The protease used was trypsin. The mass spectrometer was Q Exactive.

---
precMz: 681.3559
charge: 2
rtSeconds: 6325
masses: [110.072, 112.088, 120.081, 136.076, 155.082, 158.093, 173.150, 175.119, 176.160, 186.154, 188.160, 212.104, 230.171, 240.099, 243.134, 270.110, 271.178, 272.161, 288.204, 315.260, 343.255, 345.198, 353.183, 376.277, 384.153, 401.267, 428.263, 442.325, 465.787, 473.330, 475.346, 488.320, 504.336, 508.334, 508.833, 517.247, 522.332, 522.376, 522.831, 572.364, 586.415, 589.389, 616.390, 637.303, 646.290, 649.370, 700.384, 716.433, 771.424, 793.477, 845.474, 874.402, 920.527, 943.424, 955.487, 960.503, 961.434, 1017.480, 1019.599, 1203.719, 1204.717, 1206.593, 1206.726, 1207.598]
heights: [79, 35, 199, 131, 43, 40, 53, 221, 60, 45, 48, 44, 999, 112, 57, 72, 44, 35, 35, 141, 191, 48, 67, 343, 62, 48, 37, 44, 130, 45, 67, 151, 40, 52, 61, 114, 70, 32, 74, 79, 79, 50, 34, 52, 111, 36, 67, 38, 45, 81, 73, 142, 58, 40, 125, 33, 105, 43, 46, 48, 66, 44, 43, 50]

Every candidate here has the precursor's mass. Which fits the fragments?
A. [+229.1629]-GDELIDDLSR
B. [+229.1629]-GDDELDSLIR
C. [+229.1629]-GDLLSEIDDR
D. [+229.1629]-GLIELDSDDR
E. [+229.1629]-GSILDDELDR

The peptide is [+229.1629]-GDDELDSLIR (B). Matched ions (b and y): 2 for A, 10 for B, 2 for C, 1 for D and 1 for E.

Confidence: 99%
Annotation:
y1 175.119
y2 288.204
y4 488.320
y6 716.433
y7 845.474
y8 960.503
b3 517.247
b4 646.290
b6 874.402
b7 961.434
y1-NH3 158.093
y2-NH3 271.178
b7-H2O 943.424
R-NH3 immonium 112.088
intact tag 230.171